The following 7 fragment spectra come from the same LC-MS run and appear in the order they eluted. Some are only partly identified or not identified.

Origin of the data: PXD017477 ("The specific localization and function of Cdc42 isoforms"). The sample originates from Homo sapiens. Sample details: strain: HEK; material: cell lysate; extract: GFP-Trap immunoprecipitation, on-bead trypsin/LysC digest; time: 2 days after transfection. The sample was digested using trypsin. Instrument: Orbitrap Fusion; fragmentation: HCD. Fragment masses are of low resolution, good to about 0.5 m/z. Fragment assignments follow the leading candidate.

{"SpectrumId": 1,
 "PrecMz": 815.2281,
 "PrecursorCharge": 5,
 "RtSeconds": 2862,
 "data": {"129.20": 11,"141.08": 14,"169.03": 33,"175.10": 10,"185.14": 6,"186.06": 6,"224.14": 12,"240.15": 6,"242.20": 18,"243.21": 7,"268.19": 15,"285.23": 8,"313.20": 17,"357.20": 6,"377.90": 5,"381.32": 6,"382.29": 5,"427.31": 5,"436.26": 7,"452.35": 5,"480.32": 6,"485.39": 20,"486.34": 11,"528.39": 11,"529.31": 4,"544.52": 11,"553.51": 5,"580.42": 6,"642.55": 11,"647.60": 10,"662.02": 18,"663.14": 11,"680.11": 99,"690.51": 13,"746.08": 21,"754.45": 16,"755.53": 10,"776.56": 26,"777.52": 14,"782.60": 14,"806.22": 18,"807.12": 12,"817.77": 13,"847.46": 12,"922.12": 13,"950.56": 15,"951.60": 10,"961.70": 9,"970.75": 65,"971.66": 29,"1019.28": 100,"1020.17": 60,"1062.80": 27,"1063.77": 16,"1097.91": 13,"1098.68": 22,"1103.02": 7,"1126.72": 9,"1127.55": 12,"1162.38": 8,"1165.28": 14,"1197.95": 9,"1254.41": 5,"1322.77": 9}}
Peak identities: 528.39 y4, 754.45 y6, 377.90 y6(2+), 427.31 y7(2+), 950.56 y8, 922.12 y17(2+), 970.75 y18(2+), 1019.28 y19(2+), 1062.80 y20(2+), 1162.38 y22(2+), 1103.02 y31(3+), 1126.72 y32(3+), 242.20 b3, 313.20 b4, 580.42 b7, 129.20 y1-18, 224.14 b3-18, 285.23 y2-18 or a4, 529.31 y4 M+1, 755.53 y6 M+1, 951.60 y8 M+1
Best candidate: GSPAPAVLAEEARAEGQLQASPPGAAEGHLEKPVPEPQRK picked at isotope +2
Estimated confidence: fairly high, 90%
Other candidates: none
Modified residues: none | Chemical formula: C176H285N53O58

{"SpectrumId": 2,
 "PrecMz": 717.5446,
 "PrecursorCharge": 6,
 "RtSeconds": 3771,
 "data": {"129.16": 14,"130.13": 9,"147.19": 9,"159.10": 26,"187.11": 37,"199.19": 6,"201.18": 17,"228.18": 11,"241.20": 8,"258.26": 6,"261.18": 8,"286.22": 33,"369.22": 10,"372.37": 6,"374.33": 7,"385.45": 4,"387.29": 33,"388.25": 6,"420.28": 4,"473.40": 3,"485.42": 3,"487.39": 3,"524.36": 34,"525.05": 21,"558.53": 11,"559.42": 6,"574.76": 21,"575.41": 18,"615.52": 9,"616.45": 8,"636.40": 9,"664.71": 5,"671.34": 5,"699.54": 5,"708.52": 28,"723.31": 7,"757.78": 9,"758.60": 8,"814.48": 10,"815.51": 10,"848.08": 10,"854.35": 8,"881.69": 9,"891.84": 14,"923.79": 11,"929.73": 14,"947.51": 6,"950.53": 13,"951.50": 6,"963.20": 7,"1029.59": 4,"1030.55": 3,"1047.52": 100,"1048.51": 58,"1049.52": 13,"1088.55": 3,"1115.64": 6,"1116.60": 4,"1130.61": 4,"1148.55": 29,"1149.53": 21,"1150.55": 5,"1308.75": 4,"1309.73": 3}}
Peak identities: 147.19 y1, 261.18 y2, 374.33 y3, 473.40 y4, 636.40 y5, 723.31 y6, 947.51 y8, 1115.64 y10, 558.53 y10(2+), 615.52 y11(2+), 708.52 y13(2+), 258.26 b2, 1130.61 b19(2+), 129.16 y1-18, 241.20 b2-17, 814.48 b14(2+) or y15(2+), 891.84 y24(3+) or b23(3+), 159.10 immonium W, 1116.60 y10 M+1
Best candidate: QEVRQEVEEWVASGNKRPHLSVILVGENPASHSYVLNK picked at isotope +1
Estimated confidence: fairly high, 90%
Other candidates: none
Modified residues: none | Chemical formula: C189H300N56O59

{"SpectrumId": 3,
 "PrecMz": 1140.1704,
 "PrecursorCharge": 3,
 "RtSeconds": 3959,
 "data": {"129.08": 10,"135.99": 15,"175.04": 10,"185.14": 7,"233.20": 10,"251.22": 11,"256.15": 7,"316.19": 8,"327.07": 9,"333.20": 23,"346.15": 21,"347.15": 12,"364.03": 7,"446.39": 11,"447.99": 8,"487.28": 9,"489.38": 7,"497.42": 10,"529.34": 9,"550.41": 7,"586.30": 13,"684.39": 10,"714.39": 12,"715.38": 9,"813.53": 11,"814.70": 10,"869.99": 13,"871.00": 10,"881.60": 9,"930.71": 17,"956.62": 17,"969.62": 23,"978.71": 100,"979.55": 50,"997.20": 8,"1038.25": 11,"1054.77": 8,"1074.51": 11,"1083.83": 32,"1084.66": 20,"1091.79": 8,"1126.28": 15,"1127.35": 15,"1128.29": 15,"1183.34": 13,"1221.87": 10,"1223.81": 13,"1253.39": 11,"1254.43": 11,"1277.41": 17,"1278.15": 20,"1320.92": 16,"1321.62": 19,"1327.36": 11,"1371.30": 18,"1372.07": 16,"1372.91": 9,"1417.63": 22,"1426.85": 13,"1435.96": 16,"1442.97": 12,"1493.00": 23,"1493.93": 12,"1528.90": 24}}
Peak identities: 175.04 y1, 333.20 y3, 447.99 y4, 881.60 y16(2+), 978.71 y18(2+), 1083.83 y20(2+), 1277.41 y24(2+), 1320.92 y25(2+), 1371.30 y26(2+), 1493.00 y28(2+), 251.22 b2, 364.03 b3, 550.41 b5, 1038.25 b10, 1253.39 b12, 316.19 y3-17, 969.62 y18-18(2+), 1074.51 y20-18(2+), 346.15 b3-18, 135.99 immonium Y, 1254.43 b12 M+1
Best candidate: YSLADQTSGDQSPLPPCTPTPPCAEM[+15.9949]RE[-18.0106]DSAR
Estimated confidence: very low, 15%
Other candidates: YSLADQTSGDQSPLPPCTPTPPCAEM[+15.9949]RED[-18.0106]SAR (very low, 5%); YSLADQTSGDQSPLPPCTPTPPCAE[-18.0106]M[+15.9949]REDSAR (very low, 5%); YSLADQTSGDQSPLPPCTPT[-18.0106]PPCAEM[+15.9949]REDSAR (very low, 5%)

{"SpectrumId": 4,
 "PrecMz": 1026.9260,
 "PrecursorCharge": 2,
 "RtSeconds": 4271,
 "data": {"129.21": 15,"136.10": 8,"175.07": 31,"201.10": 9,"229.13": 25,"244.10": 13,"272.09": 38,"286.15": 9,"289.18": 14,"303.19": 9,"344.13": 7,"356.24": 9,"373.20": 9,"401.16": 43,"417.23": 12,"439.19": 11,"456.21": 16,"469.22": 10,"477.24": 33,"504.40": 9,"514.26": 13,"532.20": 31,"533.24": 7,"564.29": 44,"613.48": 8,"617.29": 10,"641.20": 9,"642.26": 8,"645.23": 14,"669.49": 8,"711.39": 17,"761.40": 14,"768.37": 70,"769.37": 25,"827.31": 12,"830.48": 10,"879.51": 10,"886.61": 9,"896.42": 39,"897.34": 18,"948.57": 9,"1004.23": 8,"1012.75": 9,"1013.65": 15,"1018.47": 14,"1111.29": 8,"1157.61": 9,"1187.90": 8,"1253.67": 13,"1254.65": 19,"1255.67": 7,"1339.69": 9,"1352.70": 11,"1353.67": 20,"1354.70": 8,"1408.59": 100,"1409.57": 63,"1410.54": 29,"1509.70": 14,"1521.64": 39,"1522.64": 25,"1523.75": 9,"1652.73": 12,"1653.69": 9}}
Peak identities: 175.07 y1, 289.18 y2, 477.24 y4, 564.29 y5, 711.39 y6, 768.37 y7, 896.42 y8, 1410.54 y14, 272.09 b3, 1652.73 y16-18, 244.10 a3, 769.37 y7 M+1, 897.34 y8 M+1
Best candidate: GDVE[-18.0106]M[+15.9949]LCGGPPCQGFSGMNR
Estimated confidence: very low, 25%
Other candidates: none

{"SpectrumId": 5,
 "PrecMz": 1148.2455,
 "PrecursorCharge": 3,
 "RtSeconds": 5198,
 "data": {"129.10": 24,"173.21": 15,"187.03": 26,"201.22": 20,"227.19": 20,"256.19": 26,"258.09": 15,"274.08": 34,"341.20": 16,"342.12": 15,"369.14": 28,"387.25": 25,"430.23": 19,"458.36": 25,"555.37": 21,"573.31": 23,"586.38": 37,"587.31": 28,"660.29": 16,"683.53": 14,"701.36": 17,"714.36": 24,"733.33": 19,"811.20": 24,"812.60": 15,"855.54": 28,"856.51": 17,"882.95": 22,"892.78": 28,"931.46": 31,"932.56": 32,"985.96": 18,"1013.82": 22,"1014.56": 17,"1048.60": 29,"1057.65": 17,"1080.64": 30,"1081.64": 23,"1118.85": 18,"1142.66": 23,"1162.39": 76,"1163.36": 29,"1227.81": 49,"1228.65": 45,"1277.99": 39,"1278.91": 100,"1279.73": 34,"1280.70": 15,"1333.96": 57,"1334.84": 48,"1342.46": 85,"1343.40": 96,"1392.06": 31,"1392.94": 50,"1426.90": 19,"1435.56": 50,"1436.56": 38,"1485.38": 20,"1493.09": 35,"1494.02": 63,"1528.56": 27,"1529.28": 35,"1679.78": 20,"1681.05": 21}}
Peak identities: 701.36 y7, 855.54 y9, 1080.64 y11, 892.78 y17(2+), 985.96 y19(2+), 1118.85 y21(2+), 1162.39 y22(2+), 1227.81 y23(2+), 1277.99 y24(2+), 1392.06 y26(2+), 1435.56 y27(2+), 1493.09 y28(2+), 1528.56 y29(2+), 187.03 b2, 274.08 b3, 387.25 b4, 458.36 b5, 573.31 b6, 660.29 b7, 129.10 y1-18, 201.22 y2-17, 683.53 y7-18, 256.19 b3-18, 369.14 b4-18, 555.37 b6-18, 430.23 a5, 1342.46 y25(2+) or b25(2+), 856.51 y9 M+1, 1081.64 y11 M+1
Best candidate: GESLADSVQTMSCYADVVVLRHPQPGAVELAAK picked at isotope +1
Estimated confidence: fairly high, 90%
Other candidates: none

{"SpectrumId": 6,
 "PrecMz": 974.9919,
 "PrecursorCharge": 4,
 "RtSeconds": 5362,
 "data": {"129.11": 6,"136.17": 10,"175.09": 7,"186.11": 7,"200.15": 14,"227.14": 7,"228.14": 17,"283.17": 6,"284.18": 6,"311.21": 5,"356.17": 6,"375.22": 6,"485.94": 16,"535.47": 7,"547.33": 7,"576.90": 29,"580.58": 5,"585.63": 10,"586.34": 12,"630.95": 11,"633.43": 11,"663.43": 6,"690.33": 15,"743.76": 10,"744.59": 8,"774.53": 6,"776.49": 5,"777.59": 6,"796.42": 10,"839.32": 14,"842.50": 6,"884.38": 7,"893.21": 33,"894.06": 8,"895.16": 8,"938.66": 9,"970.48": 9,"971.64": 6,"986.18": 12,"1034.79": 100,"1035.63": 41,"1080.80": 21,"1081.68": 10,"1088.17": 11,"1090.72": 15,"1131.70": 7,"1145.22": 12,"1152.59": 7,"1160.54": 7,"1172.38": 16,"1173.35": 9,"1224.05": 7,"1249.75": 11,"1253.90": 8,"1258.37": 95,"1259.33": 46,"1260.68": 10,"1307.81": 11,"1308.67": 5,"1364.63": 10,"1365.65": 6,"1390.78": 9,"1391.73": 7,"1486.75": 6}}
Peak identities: 175.09 y1, 938.66 y7, 893.21 y15(2+), 986.18 y17(2+), 1034.79 y18(2+), 690.33 y18(3+), 1172.38 y20(2+), 1253.90 y21(2+), 228.14 b2, 1160.54 b10, 1390.78 b12, 777.59 b13(2+), 1364.63 b24(2+), 200.15 a2, 970.48 precursor-18(4+), 136.17 immonium Y, 1391.73 b12 M+1
Best candidate: LNLLQSHPQEVMYFQPGEPFGSVEDDHIPFLRR picked at isotope +1
Estimated confidence: fairly high, 85%
Other candidates: none
Modified residues: none | Chemical formula: C177H263N47O51S

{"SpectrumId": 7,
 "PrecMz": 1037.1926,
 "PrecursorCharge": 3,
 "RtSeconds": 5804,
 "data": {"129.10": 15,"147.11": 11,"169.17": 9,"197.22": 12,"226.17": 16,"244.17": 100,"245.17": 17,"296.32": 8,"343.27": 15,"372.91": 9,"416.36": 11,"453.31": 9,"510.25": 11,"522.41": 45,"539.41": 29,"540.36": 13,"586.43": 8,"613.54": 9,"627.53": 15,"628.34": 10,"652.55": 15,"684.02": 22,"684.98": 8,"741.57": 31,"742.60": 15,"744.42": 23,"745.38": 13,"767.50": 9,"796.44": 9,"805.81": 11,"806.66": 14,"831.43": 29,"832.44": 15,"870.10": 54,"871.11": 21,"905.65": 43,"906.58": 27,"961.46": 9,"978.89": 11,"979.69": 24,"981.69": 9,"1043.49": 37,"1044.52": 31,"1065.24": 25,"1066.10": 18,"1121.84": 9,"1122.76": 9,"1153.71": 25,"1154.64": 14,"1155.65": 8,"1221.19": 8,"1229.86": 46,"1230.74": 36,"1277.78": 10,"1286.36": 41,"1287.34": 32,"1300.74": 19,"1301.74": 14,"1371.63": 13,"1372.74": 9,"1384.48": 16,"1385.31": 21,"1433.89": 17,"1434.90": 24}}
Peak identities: 147.11 y1, 244.17 y2, 343.27 y3, 539.41 y5, 652.55 y6, 767.50 y7, 981.69 y9, 1153.71 y11, 1300.74 y12, 453.31 b5, 510.25 b6, 744.42 b8, 372.91 b8(2+), 831.43 b9, 416.36 b9(2+), 1043.49 b11, 627.53 b13(2+), 684.02 b14(2+), 741.57 b15(2+), 870.10 b17(2+), 905.65 b18(2+), 978.89 b19(2+), 1065.24 b21(2+), 1121.84 b22(2+), 1229.86 b24(2+), 1286.36 b25(2+), 1384.48 b27(2+), 1433.89 b28(2+), 129.10 y1-18 or a1, 226.17 a2 or y2-18, 522.41 b11(2+) or y5-17, 540.36 y5 M+1, 745.38 b8 M+1, 832.44 b9 M+1, 1044.52 b11 M+1, 1154.64 y11 M+1, 1301.74 y12 M+1
Best candidate: RN(-17.03)GAAGPHSPDPLLDEQAFGDLTDLPVVPK
Estimated confidence: medium, 70%
Other candidates: none